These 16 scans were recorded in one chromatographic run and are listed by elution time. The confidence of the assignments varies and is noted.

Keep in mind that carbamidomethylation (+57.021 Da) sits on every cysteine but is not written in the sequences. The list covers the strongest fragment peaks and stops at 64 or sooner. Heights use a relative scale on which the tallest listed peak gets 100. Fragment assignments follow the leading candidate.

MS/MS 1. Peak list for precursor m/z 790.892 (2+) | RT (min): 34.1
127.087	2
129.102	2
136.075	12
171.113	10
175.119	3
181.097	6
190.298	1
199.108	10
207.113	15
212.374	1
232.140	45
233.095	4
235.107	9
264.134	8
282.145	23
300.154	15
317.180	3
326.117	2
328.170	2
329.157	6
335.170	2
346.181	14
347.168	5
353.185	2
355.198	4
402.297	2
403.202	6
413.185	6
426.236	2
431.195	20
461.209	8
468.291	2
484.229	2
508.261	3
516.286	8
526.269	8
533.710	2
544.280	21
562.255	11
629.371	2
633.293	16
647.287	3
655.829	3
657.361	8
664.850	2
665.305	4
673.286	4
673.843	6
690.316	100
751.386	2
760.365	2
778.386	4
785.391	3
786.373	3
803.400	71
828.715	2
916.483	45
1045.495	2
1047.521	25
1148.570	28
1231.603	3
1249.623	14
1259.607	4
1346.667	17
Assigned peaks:
175.119 y(1)
232.140 y(2)
347.168 y(3)
461.209 y(4)
562.255 y(5)
633.293 y(6)
690.316 y(7)
803.400 y(8)
916.483 y(9)
1047.521 y(10)
1148.570 y(11)
1249.623 y(12)
1346.667 y(13)
673.843 y(13) 2+
235.107 b(2)
778.386 b(7)
329.157 y(3)-H2O
673.286 y(7)-NH3
785.391 y(8)-H2O
786.373 y(8)-NH3
1231.603 y(12)-H2O
647.287 b(6)-H2O
760.365 b(7)-H2O
207.113 a(2)
171.113 int IG
181.097 int PT-H2O
199.108 int PT
233.095 int TM
282.145 int PTT-H2O
300.154 int PTT
328.170 int TML-H2O
346.181 int TML
431.195 int PTTM
544.280 int PTTML
657.361 int PTTMLI
136.075 imm Y
Best match: YAPTTMLIGATNN(+0.98)GR
Chance of being right: 85%
Could also be: YAPTTMLIGATN(+0.98)NGR (prob. 15%)
Localization is not certain.

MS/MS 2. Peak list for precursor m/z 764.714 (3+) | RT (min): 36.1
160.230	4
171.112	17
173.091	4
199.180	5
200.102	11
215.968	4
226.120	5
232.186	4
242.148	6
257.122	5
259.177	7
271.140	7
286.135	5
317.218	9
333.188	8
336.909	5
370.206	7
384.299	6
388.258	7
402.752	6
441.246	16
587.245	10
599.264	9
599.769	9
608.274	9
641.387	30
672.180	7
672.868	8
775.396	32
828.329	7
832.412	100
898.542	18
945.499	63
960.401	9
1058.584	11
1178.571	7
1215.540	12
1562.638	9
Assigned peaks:
317.218 y(3)
388.258 y(4)
775.396 y(9)
832.412 y(10)
945.499 y(11)
1058.584 y(12)
171.112 b(2)
242.148 b(3)
370.206 b(4)
441.246 b(5)
960.401 b(10)
1215.540 b(13)-H2O
173.091 int AT
200.102 int AQ
271.140 int AQA
Best match: AVAQAMADSDATTIIGGGDSAAAVK selected as M+1
Chance of being right: 90%
Could also be: none

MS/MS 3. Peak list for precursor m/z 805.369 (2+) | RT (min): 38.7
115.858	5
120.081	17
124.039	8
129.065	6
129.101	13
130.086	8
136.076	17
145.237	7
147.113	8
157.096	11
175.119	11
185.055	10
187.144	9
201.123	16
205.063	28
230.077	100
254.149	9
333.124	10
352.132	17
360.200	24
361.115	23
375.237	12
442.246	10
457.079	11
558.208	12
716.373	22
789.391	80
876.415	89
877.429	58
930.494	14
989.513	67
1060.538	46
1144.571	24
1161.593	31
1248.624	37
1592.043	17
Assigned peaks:
175.119 y(1)
375.237 y(3)
789.391 y(7)
876.415 y(8)
989.513 y(9)
1060.538 y(10)
1161.593 y(11)
1248.624 y(12)
230.077 b(2)
361.115 b(3)
1144.571 y(11)-NH3
333.124 a(3)
201.123 int LS
Best match: DNMSTALSPMGELSR selected as M+1
Chance of being right: 99%
Could also be: none

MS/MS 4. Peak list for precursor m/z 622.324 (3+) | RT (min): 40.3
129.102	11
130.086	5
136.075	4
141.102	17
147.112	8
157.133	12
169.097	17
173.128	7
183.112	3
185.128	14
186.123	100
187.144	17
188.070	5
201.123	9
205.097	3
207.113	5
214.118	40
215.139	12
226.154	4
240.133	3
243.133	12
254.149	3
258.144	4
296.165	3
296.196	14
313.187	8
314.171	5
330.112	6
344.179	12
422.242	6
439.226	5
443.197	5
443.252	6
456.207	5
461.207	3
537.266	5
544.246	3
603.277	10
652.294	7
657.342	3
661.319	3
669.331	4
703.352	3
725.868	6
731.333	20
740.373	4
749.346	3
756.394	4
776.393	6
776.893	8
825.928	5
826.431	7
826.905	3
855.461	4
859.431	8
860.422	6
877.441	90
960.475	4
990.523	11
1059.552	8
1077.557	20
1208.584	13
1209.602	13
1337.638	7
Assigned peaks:
147.112 y(1)
422.242 y(3)
537.266 y(4)
652.294 y(5)
877.441 y(7)
439.226 y(7) 2+
990.523 y(8)
1077.557 y(9)
1208.584 y(10)
1337.638 y(11)
669.331 y(11) 2+
725.868 y(12) 2+
776.393 y(13) 2+
825.928 y(14) 2+
214.118 b(2)
313.187 b(3)
859.431 b(15) 2+
129.102 y(1)-H2O
130.086 y(1)-NH3
258.144 y(2)-NH3
860.422 y(7)-NH3
1059.552 y(9)-H2O
296.165 b(3)-NH3
186.123 a(2)
173.128 int VT-CO
183.112 int VT-H2O
187.144 int TL-CO
201.123 int VT
215.139 int TL
226.154 int PK
243.133 int LE
344.179 int TLE
443.252 int VTLE
456.207 int PKDD
461.207 int LEMS
603.277 int PKDDF
731.333 int PKDDFQ
776.893 y(13) 2+ 13C
826.431 y(14) 2+ 13C
Best match: NVVTLEMSIPKDDFQK selected as M+1
Chance of being right: 99%
Could also be: none

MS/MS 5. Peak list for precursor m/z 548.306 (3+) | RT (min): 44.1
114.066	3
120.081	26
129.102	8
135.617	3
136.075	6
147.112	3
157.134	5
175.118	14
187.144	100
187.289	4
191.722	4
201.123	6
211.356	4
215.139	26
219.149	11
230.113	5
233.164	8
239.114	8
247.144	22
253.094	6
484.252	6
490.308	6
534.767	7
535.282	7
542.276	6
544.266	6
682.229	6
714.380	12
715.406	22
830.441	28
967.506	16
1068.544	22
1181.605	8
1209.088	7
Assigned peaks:
175.118 y(1)
715.406 y(6)
830.441 y(7)
967.506 y(8)
484.252 y(8) 2+
1068.544 y(9)
534.767 y(9) 2+
1181.605 y(10)
714.380 y(12) 2+
215.139 b(2)
187.144 a(2)
219.149 int VF-CO
239.114 int TH
247.144 int VF
253.094 int HD
120.081 imm F
Best match: TIVFITHDLNEALR selected as M+1
Chance of being right: 99%
Could also be: none

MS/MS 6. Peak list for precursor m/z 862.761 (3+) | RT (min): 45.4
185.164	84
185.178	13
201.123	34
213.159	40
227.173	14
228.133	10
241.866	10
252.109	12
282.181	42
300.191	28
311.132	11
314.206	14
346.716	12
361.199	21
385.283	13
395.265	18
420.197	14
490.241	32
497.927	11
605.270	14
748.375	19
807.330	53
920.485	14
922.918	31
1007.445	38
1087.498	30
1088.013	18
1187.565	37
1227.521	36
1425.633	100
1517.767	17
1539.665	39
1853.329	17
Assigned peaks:
361.199 y(2)
490.241 y(3)
605.270 y(4)
807.330 y(6)
1007.445 y(8)
1227.521 y(10)
1425.633 y(12)
1539.665 y(13)
922.918 y(16) 2+
1087.498 y(19) 2+
1187.565 y(21) 2+
213.159 b(2)
300.191 b(3)
282.181 b(3)-H2O
395.265 b(4)-H2O
185.164 a(2)
201.123 int LS
252.109 int HN
314.206 int LSI
420.197 int PAHN
Best match: VLSILN(+0.98)TPAHNPTGYSISDDEWR
Chance of being right: 45%
Could also be: VLSILNTPAHNPTGYSISDDEWR selected as M+1 (prob. 40%)
Deamidation and a 13C precursor both add about 1 Da.

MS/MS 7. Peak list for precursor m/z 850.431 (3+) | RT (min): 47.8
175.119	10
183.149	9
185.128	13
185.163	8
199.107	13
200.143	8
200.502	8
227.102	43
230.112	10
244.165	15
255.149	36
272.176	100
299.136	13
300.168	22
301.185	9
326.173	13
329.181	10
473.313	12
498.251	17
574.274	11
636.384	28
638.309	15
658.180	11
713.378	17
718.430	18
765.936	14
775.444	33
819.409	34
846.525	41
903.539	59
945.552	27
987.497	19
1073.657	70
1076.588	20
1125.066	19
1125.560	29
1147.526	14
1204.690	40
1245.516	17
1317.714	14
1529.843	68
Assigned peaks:
473.313 y(4)
636.384 y(5)
846.525 y(7)
903.539 y(8)
1073.657 y(10)
1204.690 y(11)
1529.843 y(14)
1125.066 y(22) 2+
300.168 b(2)
1245.516 b(12)
272.176 a(2)
199.107 int EP-CO
227.102 int EP
326.173 int PEV
329.181 int IGGT
1125.560 y(22) 2+ 13C
Best match: WIGGTSAGCEPEVMGLGPIYAVRK selected as M+1
Chance of being right: 90%
Could also be: none

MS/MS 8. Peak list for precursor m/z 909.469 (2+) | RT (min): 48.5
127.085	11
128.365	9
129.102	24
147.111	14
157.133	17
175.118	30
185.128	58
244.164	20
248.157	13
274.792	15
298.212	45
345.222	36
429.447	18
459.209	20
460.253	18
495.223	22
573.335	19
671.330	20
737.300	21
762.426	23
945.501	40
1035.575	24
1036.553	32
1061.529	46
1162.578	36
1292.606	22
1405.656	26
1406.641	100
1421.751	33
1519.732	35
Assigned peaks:
175.118 y(1)
345.222 y(3)
460.253 y(4)
573.335 y(5)
945.501 y(9)
1405.656 y(13)
185.128 b(2)
298.212 b(3)
671.330 y(6)-NH3
157.133 a(2)
459.209 int LDET
Best match: LAILDETDSGLDIDAVR selected as M+2
Chance of being right: 99%
Could also be: none

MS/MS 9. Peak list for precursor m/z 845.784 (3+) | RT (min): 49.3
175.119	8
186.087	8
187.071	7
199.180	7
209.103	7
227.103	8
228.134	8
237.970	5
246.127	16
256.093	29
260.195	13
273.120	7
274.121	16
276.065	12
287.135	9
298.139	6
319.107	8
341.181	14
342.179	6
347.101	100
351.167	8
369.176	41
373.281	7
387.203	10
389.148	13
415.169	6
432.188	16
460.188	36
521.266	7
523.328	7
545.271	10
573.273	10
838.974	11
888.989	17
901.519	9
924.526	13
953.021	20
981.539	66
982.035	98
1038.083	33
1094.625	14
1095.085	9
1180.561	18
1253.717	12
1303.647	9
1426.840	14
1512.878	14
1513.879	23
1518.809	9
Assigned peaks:
260.195 y(2)
373.281 y(3)
1512.878 y(14)
888.989 y(16) 2+
924.526 y(17) 2+
953.021 y(18) 2+
981.539 y(19) 2+
1038.083 y(20) 2+
1094.625 y(21) 2+
187.071 b(2)
347.101 b(3)
460.188 b(4)
573.273 b(5)
319.107 a(3)
186.087 int GGA
228.134 int LGG
246.127 int CL-CO
274.121 int CL
276.065 int DC
287.135 int GGAT
389.148 int DCL
523.328 int PALQL
982.035 y(19) 2+ 13C
1513.879 y(14) 13C
Best match: ADCLLGGATYSTADTVRPALQLIK selected as M+1
Chance of being right: 90%
Could also be: none

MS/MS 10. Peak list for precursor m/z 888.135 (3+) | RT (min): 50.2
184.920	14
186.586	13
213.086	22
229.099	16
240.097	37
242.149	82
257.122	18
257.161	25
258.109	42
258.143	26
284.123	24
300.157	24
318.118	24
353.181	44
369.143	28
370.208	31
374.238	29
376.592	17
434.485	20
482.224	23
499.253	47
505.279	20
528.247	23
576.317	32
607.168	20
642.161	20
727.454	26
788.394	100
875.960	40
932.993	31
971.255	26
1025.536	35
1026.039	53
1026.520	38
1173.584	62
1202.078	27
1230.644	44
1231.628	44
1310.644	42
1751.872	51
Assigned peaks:
374.238 y(3)
505.279 y(4)
576.317 y(5)
788.394 y(7)
1173.584 y(12)
1310.644 y(13)
875.960 y(17) 2+
1025.536 y(20) 2+
242.149 b(2)
370.208 b(3)
499.253 b(4)
257.161 y(2)-H2O
258.143 y(2)-NH3
353.181 b(3)-NH3
482.224 b(4)-NH3
213.086 int PD
229.099 int PM
240.097 int QE-H2O
257.122 int QQ
258.109 int QE
284.123 int PDA
300.157 int EIG
1026.039 y(20) 2+ 13C
Best match: IQQEIGELPMVLHGGTGIPDAMVQK selected as M+1
Chance of being right: 90%
Could also be: none

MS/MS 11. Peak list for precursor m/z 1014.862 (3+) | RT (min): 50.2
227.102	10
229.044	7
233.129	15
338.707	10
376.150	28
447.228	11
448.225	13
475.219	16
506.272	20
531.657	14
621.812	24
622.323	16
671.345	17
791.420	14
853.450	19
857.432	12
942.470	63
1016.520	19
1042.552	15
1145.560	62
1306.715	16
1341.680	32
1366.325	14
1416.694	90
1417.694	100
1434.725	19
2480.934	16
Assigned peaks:
942.470 y(8)
1416.694 y(12)
853.450 b(7)
1016.520 b(8)
1145.560 b(9)
621.812 b(10) 2+
1341.680 b(11)
671.345 b(11) 2+
227.102 int EP
376.150 int PYD
475.219 int VPYD
1417.694 y(12) 13C
Best match: LVFIHENYEPVLAVPYDVPVQGYHNK selected as M+2
Chance of being right: 90%
Could also be: none

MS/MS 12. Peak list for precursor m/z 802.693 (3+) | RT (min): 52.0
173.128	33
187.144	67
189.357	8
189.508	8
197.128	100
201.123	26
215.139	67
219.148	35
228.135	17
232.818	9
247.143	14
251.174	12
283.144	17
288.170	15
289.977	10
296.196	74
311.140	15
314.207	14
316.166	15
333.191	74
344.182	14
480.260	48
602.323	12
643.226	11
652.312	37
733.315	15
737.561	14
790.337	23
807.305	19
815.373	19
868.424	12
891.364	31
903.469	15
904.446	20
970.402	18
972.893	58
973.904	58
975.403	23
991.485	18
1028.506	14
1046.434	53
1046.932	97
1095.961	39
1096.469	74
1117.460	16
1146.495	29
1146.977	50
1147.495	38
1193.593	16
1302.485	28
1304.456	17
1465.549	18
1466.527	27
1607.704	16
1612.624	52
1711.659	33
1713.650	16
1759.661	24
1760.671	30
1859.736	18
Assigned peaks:
333.191 y(2)
480.260 y(3)
652.312 y(5)
815.373 y(6)
975.403 y(7)
790.337 y(12) 2+
891.364 y(14) 2+
972.893 y(15) 2+
1046.434 y(16) 2+
1095.961 y(17) 2+
1146.495 y(18) 2+
215.139 b(2)
314.207 b(3)
316.166 y(2)-NH3
197.128 b(2)-H2O
296.196 b(3)-H2O
187.144 a(2)
173.128 int TV-CO
201.123 int TV
219.148 int VF-CO
247.143 int VF
283.144 int FY-CO
311.140 int FY
1046.932 y(16) 2+ 13C
1096.469 y(17) 2+ 13C
Best match: ITVFYSDDRGEFCYGDFWK selected as M+1
Chance of being right: 99%
Could also be: none

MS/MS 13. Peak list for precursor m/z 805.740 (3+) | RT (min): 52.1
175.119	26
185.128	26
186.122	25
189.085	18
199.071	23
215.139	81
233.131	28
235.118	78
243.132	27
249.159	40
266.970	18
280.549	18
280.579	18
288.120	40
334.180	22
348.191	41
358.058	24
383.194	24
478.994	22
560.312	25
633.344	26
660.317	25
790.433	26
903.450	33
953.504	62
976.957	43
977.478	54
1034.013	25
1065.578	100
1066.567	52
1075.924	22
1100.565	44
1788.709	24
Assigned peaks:
175.119 y(1)
790.433 y(8)
953.504 y(9)
1100.565 y(10)
976.957 y(18) 2+
185.128 b(2)
348.191 b(3)
1034.013 b(19) 2+
Best match: LAYLGLDVSEDHFYTSALATAR selected as M+2
Chance of being right: 90%
Could also be: none

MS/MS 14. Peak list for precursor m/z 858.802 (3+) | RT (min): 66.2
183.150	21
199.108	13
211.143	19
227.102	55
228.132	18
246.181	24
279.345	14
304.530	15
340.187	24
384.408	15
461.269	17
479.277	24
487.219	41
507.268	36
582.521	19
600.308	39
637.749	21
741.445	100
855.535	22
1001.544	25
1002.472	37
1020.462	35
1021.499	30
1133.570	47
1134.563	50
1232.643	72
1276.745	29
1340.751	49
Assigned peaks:
246.181 y(2)
741.445 y(7)
1340.751 y(12)
228.132 b(2)
507.268 b(5)
1133.570 b(10)
1232.643 b(11)
1276.745 y(12)-CH4SO
1002.472 b(9)-H2O
183.150 int IP-CO
199.108 int PE-CO
211.143 int IP
227.102 int PE
340.187 int PEI
487.219 int PEIM(+15.99)
600.308 int PEIM(+15.99)I
1134.563 b(10) 13C
Best match: VQAAHPEWTIVPEIM(+15.99)IPLIGDVK selected as M+2
Chance of being right: 85%
Could also be: none

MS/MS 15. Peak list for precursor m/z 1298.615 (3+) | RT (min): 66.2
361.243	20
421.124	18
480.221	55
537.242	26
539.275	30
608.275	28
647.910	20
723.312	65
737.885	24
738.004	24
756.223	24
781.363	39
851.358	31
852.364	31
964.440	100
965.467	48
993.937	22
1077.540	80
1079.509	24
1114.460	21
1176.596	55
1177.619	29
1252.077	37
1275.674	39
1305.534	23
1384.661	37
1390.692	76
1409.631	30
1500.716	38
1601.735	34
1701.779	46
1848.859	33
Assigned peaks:
361.243 y(3)
781.363 y(6)
965.467 y(8)
1079.509 y(9)
1384.661 y(12)
1701.779 y(15)
1848.859 y(16)
1252.077 y(22) 2+
480.221 b(5)
537.242 b(6)
608.275 b(7)
723.312 b(8)
851.358 b(9)
964.440 b(10)
1077.540 b(11)
539.275 b(11) 2+
1176.596 b(12)
1275.674 b(13)
1390.692 b(14)
421.124 int CEM
852.364 b(9) 13C
Best match: AAAEHGADQLIVVDGPEYAHFTTDAYANAICEMLTK selected as M+1
Chance of being right: 90%
Could also be: none

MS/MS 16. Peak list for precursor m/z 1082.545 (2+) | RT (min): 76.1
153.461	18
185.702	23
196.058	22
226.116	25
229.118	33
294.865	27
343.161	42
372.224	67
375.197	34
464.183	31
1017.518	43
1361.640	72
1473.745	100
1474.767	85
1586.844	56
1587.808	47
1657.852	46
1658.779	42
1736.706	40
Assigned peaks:
375.197 y(3)
1017.518 y(9)
1473.745 y(13)
1586.844 y(14)
1657.852 y(15)
229.118 b(2)
343.161 b(3)
Best match: DLNYAIIDEVDSVLIDEAR selected as M+1
Chance of being right: 90%
Could also be: none

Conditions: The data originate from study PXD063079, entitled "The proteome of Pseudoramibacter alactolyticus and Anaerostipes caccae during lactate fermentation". Organisms in this study: Anaerostipes caccae and Pseudoramibacter alactolyticus. Protease: trypsin. Instrument = Q Exactive; fragmentation = HCD.